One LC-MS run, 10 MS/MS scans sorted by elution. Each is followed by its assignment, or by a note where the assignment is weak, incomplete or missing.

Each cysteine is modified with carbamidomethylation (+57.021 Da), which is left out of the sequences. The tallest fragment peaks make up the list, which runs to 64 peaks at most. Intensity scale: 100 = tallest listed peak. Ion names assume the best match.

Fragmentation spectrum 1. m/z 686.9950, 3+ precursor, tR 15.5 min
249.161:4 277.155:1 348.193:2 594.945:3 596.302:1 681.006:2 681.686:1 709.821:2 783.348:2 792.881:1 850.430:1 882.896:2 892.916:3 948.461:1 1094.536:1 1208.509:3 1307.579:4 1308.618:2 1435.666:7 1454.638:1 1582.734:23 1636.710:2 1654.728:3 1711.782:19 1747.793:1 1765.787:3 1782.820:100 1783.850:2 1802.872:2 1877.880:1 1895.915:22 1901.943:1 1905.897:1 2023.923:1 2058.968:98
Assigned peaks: 1782.820 (y15); 2058.968 (prec); 1582.734 (y13); 1895.915 (y16); 1711.782 (y14); 1435.666 (y12); 249.161 (a2); 1765.787 (y15-NH3); 594.945 (y15+++); 882.896 (y15-H2O++); 348.193 (b3); 709.821 (y12-NH3++); 783.348 (y13-NH3++); 948.461 (y16++); 277.155 (b2); 1877.880 (y16-H2O)
Plausible peptides: {"YLAEFQVDDERKESSDK": "90%"}
Modified residues: none; Monoisotopic mass: 2057.9542 Da; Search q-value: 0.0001; Precursor neutral mass: 2057.963 Da

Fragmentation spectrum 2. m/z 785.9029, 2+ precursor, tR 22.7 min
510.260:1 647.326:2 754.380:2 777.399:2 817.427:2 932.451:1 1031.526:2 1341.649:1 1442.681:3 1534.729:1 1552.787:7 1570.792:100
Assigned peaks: 1570.792 (prec); 1442.681 (y12); 1031.526 (y9); 777.399 (prec-NH3++); 754.380 (b6); 647.326 (y5); 817.427 (y7); 1341.649 (y11); 510.260 (y4); 932.451 (y8)
Plausible peptides: {"KTYFVDGLHFSEK": "90%"}
Modified residues: none; Monoisotopic mass: 1569.7827 Da; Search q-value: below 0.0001; Precursor neutral mass: 1569.791 Da

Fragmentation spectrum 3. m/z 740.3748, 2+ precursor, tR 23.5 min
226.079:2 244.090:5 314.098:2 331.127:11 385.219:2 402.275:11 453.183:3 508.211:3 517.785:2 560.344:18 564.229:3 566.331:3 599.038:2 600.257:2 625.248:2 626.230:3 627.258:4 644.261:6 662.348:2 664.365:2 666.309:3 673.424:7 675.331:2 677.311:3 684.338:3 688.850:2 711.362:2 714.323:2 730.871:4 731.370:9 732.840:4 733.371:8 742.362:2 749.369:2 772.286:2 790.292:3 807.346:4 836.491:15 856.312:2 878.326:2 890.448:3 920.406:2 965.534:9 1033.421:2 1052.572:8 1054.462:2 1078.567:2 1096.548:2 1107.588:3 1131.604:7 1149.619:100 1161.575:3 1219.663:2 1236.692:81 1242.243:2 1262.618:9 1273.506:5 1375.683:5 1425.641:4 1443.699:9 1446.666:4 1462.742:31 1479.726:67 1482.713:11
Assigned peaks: 1149.619 (y11); 560.344 (y6); 836.491 (y8); 402.275 (y4); 331.127 (b3); 965.534 (y9); 731.370 (prec-H2O++); 1052.572 (y10); 673.424 (y7); 1131.604 (y11-H2O); 644.261 (b6); 244.090 (b2); 790.292 (b7-NH3); 920.406 (b8); 314.098 (b3-NH3); 226.079 (b2-H2O); 517.785 (y10-H2O++)
Plausible peptides: {"NESPSEYIGTAAIK": "99%"}
Modified residues: none; Monoisotopic mass: 1478.7253 Da; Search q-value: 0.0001; Precursor neutral mass: 1478.735 Da

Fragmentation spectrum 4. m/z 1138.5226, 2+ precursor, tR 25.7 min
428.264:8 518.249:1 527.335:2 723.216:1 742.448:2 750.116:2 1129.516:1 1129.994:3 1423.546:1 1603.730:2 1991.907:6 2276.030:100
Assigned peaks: 2276.030 (prec); 428.264 (y4); 1129.994 (prec-NH3++); 527.335 (y5); 1129.516 (prec-H2O++); 518.249 (b5)
Plausible peptides: {"SSLETEGDDDEQDLSQVPVGR": "60%"}
Precursor neutral mass: 2275.031 Da

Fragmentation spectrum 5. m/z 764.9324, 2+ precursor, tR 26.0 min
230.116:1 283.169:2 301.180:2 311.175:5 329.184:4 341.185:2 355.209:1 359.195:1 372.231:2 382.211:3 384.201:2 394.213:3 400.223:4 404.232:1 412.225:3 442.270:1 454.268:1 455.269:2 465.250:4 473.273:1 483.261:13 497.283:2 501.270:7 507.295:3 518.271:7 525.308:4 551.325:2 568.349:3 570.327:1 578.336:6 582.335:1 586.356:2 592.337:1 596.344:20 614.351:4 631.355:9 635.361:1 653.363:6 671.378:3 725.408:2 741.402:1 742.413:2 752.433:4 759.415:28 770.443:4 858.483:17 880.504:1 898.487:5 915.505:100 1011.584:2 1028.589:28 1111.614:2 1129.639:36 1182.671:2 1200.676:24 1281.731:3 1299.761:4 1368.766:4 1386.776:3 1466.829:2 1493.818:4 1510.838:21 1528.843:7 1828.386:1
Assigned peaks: 915.505 (y9); 1129.639 (y11); 1028.589 (y10); 759.415 (y7); 1200.676 (y12); 596.344 (b7-H2O); 858.483 (y8); 483.261 (b6-H2O); 631.355 (y6); 1528.843 (prec); 501.270 (b6); 518.271 (y5); 653.363 (b8-H2O); 311.175 (b4-H2O); 752.433 (b9-H2O); 614.351 (b7); 400.223 (b5); 329.184 (b4); 1368.766 (y14-H2O); 770.443 (b9); 382.211 (b5-H2O); 1281.731 (y13-H2O); 1386.776 (y14); 671.378 (b8); 1011.584 (b11); 1182.671 (y12-H2O); 586.356 (a7); 473.273 (a6); 404.232 (y4); 230.116 (b3); 359.195 (int. SVAT); 741.402 (y7-H2O)
Plausible peptides: {"AASVATIGVQLNTGAR": "99%"}
Modified residues: none; Monoisotopic mass: 1527.8369 Da; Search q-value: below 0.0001; Precursor neutral mass: 1527.850 Da

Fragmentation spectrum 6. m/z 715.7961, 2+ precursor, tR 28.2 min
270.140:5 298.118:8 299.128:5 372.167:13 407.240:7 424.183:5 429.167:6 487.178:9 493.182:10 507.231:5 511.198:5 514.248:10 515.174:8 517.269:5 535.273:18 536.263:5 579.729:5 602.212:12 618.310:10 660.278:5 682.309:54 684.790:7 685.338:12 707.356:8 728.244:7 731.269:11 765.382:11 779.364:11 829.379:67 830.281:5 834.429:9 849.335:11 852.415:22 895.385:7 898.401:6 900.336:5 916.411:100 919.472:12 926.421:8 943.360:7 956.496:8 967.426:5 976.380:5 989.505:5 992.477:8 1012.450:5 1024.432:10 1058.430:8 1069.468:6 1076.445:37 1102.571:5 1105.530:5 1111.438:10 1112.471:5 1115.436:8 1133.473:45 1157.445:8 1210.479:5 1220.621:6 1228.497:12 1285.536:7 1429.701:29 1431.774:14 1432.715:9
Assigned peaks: 916.411 (y8); 829.379 (y7); 682.309 (y6); 1133.473 (y10); 1076.445 (y9); 852.415 (y8-CH4SO); 535.273 (y5); 602.212 (b5); 765.382 (y7-CH4SO); 731.269 (b6-H2O); 618.310 (y6-CH4SO); 487.178 (a4); 298.118 (b2); 1058.430 (y9-H2O); 515.174 (b4); 898.401 (y8-H2O); 1069.468 (y10-CH4SO); 517.269 (y5-H2O); 660.278 (y11++); 1012.450 (y9-CH4SO)
Plausible peptides: {"(pyro)-QWGCSFM(ox)ETSAK": "99%"}
Modified residues: cyclisation to pyroglutamate on the N-terminus and oxidation on M7; Monoisotopic mass: 1429.5642 Da; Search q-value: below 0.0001; Organism: Phytophthora nicotianae; Precursor neutral mass: 1429.578 Da

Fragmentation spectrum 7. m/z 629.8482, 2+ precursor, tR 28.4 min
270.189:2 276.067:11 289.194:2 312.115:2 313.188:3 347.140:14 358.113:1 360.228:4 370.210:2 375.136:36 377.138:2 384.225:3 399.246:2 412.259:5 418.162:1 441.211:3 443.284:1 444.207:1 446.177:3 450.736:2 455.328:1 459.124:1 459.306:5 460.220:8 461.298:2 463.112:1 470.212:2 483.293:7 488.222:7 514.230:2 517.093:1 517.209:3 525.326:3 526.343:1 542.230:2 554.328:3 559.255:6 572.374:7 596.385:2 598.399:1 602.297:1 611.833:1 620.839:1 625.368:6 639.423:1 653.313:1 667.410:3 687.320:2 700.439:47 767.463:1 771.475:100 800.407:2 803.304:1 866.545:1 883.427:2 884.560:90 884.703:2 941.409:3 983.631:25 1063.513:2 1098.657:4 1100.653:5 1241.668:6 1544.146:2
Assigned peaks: 771.475 (y9); 884.560 (y10); 700.439 (y8); 375.136 (b3); 983.631 (y11); 347.140 (a3); 276.067 (b2); 572.374 (y6); 488.222 (b4); 559.255 (b5); 360.228 (y4); 1098.657 (y12); 313.188 (int. IAAG); 687.320 (b7); 470.212 (b4-H2O); 289.194 (y3); 800.407 (b8); 620.839 (prec-H2O++)
Plausible peptides: {"CDVIAAGIVAAAK": "99%"}
Modified residues: only the fixed ones; Monoisotopic mass: 1257.6751 Da; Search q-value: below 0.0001; Precursor neutral mass: 1257.682 Da

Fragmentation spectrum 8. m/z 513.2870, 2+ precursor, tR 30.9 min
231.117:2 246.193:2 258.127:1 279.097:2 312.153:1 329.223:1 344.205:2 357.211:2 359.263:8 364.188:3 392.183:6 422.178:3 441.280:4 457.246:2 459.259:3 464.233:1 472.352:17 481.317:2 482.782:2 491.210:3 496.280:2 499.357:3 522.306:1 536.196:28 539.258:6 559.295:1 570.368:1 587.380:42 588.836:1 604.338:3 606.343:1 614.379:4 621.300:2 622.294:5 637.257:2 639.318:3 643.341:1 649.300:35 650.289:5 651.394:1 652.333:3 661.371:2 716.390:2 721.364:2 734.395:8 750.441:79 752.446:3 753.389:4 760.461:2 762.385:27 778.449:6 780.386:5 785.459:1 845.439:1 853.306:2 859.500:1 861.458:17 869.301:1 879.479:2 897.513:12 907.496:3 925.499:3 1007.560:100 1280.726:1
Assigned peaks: 750.441 (y6); 587.380 (y5); 649.300 (b5-H2O); 762.385 (b6-H2O); 861.458 (b7-H2O); 472.352 (y4); 897.513 (y7); 359.263 (y3); 392.183 (int. YDI); 780.386 (b6); 650.289 (b5-NH3); 422.178 (b3-NH3); 279.097 (int. YD); 258.127 (b2-H2O)
Plausible peptides: {"QFYDILVK": "99%"}
Modified residues: none; Monoisotopic mass: 1024.5593 Da; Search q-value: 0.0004; Precursor neutral mass: 1024.559 Da

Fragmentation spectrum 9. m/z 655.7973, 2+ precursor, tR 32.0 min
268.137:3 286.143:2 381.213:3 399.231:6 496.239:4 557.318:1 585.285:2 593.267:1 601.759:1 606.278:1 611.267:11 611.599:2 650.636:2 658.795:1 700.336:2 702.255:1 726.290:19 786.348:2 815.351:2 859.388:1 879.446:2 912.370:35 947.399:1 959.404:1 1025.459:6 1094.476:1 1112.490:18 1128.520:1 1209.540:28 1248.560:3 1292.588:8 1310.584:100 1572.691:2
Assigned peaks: 912.370 (y6); 1209.540 (y9); 726.290 (y5); 1112.490 (y8); 611.267 (y4); 399.231 (b4); 1025.459 (y7); 381.213 (b4-H2O); 286.143 (b3); 700.336 (b6); 1094.476 (y8-H2O)
Plausible peptides: {"TPSIWDEFCR": "99%"}
Modified residues: only the fixed ones; Monoisotopic mass: 1309.5761 Da; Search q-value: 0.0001; Precursor neutral mass: 1309.580 Da

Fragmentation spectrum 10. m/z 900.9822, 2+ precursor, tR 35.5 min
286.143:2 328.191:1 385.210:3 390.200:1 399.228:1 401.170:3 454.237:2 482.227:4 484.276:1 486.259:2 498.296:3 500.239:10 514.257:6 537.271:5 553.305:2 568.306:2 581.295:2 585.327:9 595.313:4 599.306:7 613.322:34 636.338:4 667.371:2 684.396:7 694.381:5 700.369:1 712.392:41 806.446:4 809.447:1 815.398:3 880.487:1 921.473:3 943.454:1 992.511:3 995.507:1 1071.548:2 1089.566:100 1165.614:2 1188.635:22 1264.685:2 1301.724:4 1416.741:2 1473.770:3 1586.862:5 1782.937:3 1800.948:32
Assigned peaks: 1089.566 (y10); 712.392 (b7); 613.322 (b6); 1800.948 (prec); 1188.635 (y11); 500.239 (b5); 585.327 (a6); 684.396 (a7); 694.381 (b7-H2O); 1586.862 (y15); 537.271 (y4); 482.227 (b5-H2O); 595.313 (b6-H2O); 1301.724 (y12); 636.338 (y5); 806.446 (y7); 921.473 (y8); 401.170 (int. DLGD); 1473.770 (y14); 385.210 (b4); 992.511 (y9); 1071.548 (y10-H2O); 553.305 (int. PADGIV); 1416.741 (y13); 1165.614 (b12); 1264.685 (b13); 286.143 (int. DLG); 328.191 (b3); 390.200 (y3); 399.228 (int. LGDI); 995.507 (b10); 700.369 (y13-NH3++); 880.487 (b9); 809.447 (b8)
Plausible peptides: {"VDLGDIVPADGIVFDQK": "99%"}
Modified residues: none; Monoisotopic mass: 1799.9305 Da; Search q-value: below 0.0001; Precursor neutral mass: 1799.950 Da

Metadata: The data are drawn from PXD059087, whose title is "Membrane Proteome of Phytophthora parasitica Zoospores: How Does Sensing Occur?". The sample under study is from Phytophthora nicotianae. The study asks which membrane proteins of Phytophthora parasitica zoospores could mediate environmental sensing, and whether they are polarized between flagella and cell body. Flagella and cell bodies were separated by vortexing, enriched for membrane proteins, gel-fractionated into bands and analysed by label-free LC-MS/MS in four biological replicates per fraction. Sample details: material: zoospore flagella membrane fraction; time: zoospore stage; medium: V8 liquid medium, then 2% water agar for 7 days, zoospores released in water; extract: membrane-enriched (Mem-PER), SDS-PAGE gel band in-gel tryptic digest. The protease used was trypsin. Source instrument: timsTOF Pro.